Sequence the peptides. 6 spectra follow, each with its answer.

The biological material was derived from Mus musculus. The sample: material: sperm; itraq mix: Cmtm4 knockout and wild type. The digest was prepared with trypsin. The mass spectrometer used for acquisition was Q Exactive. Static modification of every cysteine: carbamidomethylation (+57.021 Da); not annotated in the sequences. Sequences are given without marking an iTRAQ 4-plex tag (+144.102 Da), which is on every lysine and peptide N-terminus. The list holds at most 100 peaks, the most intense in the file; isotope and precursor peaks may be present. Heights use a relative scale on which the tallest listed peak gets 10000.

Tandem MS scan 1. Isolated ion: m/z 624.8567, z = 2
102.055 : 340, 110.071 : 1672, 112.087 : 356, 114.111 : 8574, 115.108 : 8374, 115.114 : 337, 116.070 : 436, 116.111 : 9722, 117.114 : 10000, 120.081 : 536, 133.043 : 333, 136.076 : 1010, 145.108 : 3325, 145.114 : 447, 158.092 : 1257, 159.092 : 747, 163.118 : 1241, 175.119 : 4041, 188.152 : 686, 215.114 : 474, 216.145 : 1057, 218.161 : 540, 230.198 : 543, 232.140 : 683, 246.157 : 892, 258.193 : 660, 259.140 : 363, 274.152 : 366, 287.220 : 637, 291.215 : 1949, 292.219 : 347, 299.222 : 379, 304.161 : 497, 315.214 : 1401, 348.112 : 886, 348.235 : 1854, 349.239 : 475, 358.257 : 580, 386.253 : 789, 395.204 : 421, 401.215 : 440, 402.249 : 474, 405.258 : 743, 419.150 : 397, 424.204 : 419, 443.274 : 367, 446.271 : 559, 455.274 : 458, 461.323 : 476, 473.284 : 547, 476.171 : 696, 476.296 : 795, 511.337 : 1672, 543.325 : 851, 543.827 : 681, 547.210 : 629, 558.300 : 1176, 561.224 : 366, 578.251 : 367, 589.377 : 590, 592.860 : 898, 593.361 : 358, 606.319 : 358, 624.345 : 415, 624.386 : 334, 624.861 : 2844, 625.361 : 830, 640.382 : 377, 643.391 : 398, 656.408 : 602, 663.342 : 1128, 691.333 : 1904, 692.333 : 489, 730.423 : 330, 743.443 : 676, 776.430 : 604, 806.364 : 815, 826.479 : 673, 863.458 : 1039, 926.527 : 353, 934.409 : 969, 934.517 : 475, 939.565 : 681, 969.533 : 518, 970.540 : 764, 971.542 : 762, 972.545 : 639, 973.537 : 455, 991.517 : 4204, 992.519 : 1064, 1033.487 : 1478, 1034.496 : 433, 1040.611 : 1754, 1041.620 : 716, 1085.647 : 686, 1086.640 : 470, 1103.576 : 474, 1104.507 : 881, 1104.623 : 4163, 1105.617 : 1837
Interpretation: LGASLGSLSSGR
How sure: 99%
Bonds covered: 9 of 11
Residues whose order the peaks leave open: L8-S10
Annotation: 117.114: reporter | 116.111: reporter | 114.111: reporter | 115.108: reporter | 991.517: y11 | 175.119: y1 | 145.108: cleaved tag | 315.214: b2 | 158.092: y1-NH3 | 663.342: y7 | 992.519: y11 13C | 863.458: y9 | 386.253: b3 | 232.140: y2 | 258.193: b1 | 287.220: a2 | 776.430: y8 | 358.257: a3 | 473.284: b4 | 230.198: a1 | 215.114: y2-NH3 | 455.274: b4-H2O | 643.391: b6 | 606.319: y6 | 112.087: imm(R-NH3) | 115.114: reporter | 730.423: b7

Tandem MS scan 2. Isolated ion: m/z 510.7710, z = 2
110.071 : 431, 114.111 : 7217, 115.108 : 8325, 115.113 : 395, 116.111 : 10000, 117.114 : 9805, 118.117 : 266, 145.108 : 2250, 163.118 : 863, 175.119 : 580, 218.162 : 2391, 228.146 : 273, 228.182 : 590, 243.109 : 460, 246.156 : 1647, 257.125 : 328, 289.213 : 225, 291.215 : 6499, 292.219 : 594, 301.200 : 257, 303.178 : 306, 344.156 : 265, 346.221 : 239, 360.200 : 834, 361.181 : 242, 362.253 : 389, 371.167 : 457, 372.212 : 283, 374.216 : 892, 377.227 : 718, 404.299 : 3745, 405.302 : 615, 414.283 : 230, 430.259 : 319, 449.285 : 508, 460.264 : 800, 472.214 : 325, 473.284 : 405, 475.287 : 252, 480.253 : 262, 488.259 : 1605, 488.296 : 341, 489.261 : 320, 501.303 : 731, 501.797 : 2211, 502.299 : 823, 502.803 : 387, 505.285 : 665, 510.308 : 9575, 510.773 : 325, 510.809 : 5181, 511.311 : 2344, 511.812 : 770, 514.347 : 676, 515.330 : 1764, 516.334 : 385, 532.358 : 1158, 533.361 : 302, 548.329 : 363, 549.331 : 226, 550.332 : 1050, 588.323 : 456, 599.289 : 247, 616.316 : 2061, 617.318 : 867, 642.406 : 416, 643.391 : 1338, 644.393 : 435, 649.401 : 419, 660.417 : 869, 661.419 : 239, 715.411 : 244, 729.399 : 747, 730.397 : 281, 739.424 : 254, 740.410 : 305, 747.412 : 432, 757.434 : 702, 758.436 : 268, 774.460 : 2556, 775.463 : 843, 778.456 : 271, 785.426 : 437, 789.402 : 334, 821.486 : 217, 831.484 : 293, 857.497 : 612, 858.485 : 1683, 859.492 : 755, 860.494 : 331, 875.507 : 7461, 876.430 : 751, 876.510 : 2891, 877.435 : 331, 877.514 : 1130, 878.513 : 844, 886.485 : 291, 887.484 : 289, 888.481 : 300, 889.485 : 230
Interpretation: SATHFTGR
How sure: 90%
Bonds covered: 4 of 7
Residues whose order the peaks leave open: S1-A2, T3-H4, F5-T6
Annotation: 116.111: reporter | 117.114: reporter | 115.108: reporter | 114.111: reporter | 145.108: cleaved tag | 175.119: y1 | 110.071: imm(H) | 115.113: reporter | 789.402: b6 | 510.773: prec 2+ | 303.178: b2 | 118.117: reporter 13C | 480.253: y4

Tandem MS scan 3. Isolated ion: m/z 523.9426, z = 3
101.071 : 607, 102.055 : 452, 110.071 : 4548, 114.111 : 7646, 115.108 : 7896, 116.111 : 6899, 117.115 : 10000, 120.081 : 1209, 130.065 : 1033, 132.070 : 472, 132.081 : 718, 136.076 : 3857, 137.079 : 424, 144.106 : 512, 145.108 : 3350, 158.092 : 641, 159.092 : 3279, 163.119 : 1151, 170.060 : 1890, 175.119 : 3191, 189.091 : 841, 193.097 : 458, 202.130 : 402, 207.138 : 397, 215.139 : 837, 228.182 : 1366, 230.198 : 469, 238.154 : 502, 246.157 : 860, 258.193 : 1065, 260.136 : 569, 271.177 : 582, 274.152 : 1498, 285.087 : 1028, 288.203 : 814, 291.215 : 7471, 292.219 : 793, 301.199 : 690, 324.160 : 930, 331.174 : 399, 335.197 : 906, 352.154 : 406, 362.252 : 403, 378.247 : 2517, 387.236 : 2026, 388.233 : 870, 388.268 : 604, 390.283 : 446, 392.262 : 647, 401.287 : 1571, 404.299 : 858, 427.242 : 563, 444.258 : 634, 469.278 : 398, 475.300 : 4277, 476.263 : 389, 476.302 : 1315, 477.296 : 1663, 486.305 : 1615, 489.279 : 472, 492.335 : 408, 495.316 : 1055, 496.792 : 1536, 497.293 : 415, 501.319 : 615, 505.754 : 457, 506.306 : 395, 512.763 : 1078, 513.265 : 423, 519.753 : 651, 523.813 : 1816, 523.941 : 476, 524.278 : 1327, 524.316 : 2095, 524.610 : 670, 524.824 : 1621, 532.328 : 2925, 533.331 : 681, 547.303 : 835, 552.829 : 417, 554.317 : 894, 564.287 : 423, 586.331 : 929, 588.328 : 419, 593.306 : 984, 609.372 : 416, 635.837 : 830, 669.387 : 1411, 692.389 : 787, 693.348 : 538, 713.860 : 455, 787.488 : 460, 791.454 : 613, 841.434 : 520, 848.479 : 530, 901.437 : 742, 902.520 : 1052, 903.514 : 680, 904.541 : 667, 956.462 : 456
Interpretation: EIVQDGDHMIIR
How sure: 99%
Bonds covered: 10 of 11
Residues whose order the peaks leave open: G6-D7
Annotation: 117.115: reporter | 115.108: reporter | 114.111: reporter | 116.111: reporter | 110.071: imm(H) | 145.108: cleaved tag | 175.119: y1 | 532.328: y4 | 387.236: b2 | 486.305: b3 | 401.287: y3 | 274.152: b1 | 669.387: y5 | 335.197: y5 2+ | 246.157: a1 | 288.203: y2 | 901.437: b7 | 533.331: y4 13C | 519.753: b8 2+ | 158.092: y1-NH3 | 101.071: imm(Q) | 271.177: y2-NH3 | 841.434: y7 | 523.941: prec 3+ | 956.462: y8 | 102.055: imm(E)

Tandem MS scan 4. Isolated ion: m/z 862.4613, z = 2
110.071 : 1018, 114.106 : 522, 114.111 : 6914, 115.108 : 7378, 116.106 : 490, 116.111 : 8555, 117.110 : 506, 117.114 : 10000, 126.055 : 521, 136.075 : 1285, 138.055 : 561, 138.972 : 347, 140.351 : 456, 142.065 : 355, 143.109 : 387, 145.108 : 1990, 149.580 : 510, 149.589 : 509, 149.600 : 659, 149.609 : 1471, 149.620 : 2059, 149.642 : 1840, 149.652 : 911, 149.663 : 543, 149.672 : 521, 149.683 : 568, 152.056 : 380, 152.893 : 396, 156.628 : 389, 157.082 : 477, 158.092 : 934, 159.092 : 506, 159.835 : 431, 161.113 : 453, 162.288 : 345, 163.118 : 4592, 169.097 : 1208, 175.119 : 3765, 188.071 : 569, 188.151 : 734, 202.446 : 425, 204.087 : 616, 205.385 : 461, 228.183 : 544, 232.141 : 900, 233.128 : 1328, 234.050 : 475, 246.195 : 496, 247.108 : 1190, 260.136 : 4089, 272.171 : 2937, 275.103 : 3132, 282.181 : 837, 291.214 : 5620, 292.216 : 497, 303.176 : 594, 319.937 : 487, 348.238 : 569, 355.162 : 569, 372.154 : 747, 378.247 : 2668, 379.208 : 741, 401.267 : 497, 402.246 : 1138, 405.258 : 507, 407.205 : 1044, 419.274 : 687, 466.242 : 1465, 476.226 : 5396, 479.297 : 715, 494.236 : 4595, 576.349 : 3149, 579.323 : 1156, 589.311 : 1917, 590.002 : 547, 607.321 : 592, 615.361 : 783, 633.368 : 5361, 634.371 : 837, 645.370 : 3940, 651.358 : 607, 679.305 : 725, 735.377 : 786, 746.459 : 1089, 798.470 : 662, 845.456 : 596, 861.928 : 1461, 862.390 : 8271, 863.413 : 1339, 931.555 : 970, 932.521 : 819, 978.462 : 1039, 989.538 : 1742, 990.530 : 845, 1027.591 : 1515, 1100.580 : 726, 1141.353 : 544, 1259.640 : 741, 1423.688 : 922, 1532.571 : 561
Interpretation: DFSIQGGELGPTSK
How sure: 99%
Bonds covered: 12 of 13
Residues whose order the peaks leave open: G7-E8
Annotation: 117.114: reporter | 116.111: reporter | 115.108: reporter | 114.111: reporter | 291.214: y1 | 476.226: b3-H2O | 633.368: y5 | 494.236: b3 | 260.136: b1 | 576.349: y4 | 378.247: y2 | 145.108: cleaved tag | 589.311: b4-H2O | 989.538: y9 | 466.242: a3 | 579.323: a4 | 746.459: y6 | 407.205: b2 | 978.462: b8 | 232.141: a1 | 634.371: y5 13C | 932.521: y8 | 735.377: b5 | 615.361: y5-H2O | 372.154: internal QGGE | 379.208: a2 | 1100.580: y10-NH3 | 479.297: y3 | 607.321: b4 | 114.106: reporter | 117.110: reporter | 292.216: y1 13C | 116.106: reporter

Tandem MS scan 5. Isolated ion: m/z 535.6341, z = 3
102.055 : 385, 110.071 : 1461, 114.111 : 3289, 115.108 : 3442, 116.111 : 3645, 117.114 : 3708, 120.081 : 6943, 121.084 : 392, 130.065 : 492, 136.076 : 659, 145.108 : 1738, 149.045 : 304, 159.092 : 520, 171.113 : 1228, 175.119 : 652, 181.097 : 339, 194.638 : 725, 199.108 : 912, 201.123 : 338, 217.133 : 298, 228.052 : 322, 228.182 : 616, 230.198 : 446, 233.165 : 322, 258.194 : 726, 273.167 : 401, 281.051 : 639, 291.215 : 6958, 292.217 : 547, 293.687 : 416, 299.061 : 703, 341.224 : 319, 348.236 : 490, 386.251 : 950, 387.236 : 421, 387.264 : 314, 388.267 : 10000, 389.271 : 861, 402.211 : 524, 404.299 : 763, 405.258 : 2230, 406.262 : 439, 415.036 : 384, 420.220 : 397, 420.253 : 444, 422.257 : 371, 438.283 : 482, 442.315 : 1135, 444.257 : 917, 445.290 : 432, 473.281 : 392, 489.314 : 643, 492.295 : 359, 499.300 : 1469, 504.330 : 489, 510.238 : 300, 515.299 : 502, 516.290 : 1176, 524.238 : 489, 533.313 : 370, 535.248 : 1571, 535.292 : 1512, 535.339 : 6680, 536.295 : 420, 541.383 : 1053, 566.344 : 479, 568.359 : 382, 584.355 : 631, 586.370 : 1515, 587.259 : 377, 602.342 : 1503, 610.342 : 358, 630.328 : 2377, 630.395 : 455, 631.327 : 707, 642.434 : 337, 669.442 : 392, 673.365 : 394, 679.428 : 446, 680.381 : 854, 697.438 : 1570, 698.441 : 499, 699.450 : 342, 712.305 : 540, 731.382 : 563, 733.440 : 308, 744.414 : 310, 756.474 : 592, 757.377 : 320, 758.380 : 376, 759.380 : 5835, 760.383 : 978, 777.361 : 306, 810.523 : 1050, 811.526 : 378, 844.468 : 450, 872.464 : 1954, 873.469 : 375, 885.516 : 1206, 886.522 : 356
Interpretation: LEGWELFPTPK
How sure: 99%
Bonds covered: 10 of 10
Residues whose order the peaks leave open: none
Annotation: 388.267: y2 | 291.215: y1 | 120.081: imm(F) | 759.380: b5 | 117.114: reporter | 116.111: reporter | 115.108: reporter | 114.111: reporter | 630.328: b4 | 872.464: b6 | 145.108: cleaved tag | 586.370: y4 | 602.342: a4 | 171.113: internal PT-CO | 760.383: b5 13C | 444.257: b3 | 199.108: internal PT | 389.271: y2 13C | 258.194: b1 | 194.638: y2 2+ | 631.327: b4 13C | 489.314: y3 | 731.382: a5 | 292.217: y1 13C | 159.092: imm(W) | 844.468: a6 | 230.198: a1 | 387.236: b2 | 293.687: y4 2+ | 121.084: imm(F) 13C | 102.055: imm(E) | 568.359: y4-H2O | 873.469: b6 13C | 181.097: internal PT-H2O | 733.440: y5

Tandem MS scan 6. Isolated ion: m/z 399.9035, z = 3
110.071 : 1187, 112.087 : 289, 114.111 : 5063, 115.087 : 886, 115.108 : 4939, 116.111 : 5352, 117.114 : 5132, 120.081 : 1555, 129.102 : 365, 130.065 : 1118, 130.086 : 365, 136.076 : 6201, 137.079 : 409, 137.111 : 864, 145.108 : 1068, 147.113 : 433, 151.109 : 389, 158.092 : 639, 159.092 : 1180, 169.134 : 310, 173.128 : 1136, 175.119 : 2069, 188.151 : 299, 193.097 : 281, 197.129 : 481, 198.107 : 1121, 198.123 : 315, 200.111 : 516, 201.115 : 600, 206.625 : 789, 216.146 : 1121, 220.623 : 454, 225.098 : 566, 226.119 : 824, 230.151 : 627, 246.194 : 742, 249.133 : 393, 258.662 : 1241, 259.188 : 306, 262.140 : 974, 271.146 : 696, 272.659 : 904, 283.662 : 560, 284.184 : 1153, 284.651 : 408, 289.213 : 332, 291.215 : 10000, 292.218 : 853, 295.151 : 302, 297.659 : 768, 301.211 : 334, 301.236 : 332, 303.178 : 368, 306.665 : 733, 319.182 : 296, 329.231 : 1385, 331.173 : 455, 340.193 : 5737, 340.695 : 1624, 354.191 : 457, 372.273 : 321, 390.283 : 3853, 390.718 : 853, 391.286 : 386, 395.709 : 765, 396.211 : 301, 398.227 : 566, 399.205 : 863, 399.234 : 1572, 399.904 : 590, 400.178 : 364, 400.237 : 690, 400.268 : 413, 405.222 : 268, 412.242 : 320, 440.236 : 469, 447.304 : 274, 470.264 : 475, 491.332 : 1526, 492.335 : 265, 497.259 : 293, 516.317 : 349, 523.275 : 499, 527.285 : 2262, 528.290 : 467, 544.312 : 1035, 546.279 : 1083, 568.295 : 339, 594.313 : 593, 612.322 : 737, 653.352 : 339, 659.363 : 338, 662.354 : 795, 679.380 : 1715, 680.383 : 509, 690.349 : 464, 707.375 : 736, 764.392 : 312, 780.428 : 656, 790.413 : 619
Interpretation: RWGYTVK
How sure: 99%
Bonds covered: 5 of 6
Residues whose order the peaks leave open: W2-G3
Annotation: 291.215: y1 | 136.076: imm(Y) | 116.111: reporter | 117.114: reporter | 114.111: reporter | 115.108: reporter | 390.283: y2 | 527.285: b3-NH3 | 679.380: a4 | 491.332: y3 | 159.092: imm(W) | 145.108: cleaved tag | 544.312: b3 | 272.659: b3 2+ | 292.218: y1 13C | 395.709: b5-H2O 2+ | 707.375: b4 | 400.237: prec 3+ 13C | 790.413: b5-H2O | 399.904: prec 3+ | 680.383: a4 13C | 470.264: b2-NH3 | 528.290: b3-NH3 13C | 690.349: b4-NH3 | 354.191: b4 2+ | 137.079: imm(Y) 13C | 151.109: b1 2+ | 391.286: y2 13C | 516.317: a3 | 301.211: b1 | 372.273: y2-H2O | 396.211: b5-H2O 2+ 13C | 112.087: imm(R-NH3) | 492.335: y3 13C